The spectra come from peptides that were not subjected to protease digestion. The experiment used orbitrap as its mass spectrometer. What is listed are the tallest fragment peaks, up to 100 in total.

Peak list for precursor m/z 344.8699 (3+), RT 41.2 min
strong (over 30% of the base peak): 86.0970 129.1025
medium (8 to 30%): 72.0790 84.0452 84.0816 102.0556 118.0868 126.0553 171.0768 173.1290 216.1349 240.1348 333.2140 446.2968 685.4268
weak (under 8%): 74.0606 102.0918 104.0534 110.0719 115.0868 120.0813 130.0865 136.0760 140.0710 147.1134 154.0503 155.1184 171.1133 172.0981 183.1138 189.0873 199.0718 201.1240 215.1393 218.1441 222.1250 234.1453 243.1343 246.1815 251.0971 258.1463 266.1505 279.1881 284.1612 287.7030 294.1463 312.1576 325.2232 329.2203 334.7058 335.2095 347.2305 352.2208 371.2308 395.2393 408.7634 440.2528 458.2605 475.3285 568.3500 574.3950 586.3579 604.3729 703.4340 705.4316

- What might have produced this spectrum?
  ESIEKISKV, 0.99

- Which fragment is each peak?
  [(86.0970, "L/I immonium"), (84.0452, "E-H2O immonium"), (72.0790, "V immonium"), (173.1290, "int(SI-CO)"), (333.2140, "y3+"), (84.0816, "K-NH3 immonium"), (240.1348, "int(EK-H2O)"), (216.1349, "int(SK)"), (102.0556, "a1+"), (685.4268, "y6-H2O+"), (446.2968, "y4+"), (118.0868, "y1+"), (199.0718, "b2-H2O+"), (246.1815, "y2+"), (703.4340, "y6+"), (574.3950, "y5+"), (201.1240, "int(SI)"), (215.1393, "y4-NH3++"), (371.2308, "int(IEK)"), (243.1343, "int(IE)"), (287.7030, "y5++"), (258.1463, "int(EK)"), (329.2203, "int(KIS)"), (183.1138, "int(SI-H2O)"), (352.2208, "y6++"), (279.1881, "y5-NH3++"), (408.7634, "y7++"), (312.1576, "b3-H2O+"), (189.0873, "a2+"), (458.2605, "b8++")]

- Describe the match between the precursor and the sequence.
  Calculated m/z: 344.8694; error: +1.5 ppm.

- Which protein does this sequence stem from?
  ER degradation-enhancing alpha-mannosidase-like protein 2 (EDEM2, Q9BV94), residues 398 to 406.

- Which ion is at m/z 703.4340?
  m/z 703.4340 is y6+: the last 6 residues (EKISKV), charge 1+.

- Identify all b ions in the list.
  b8.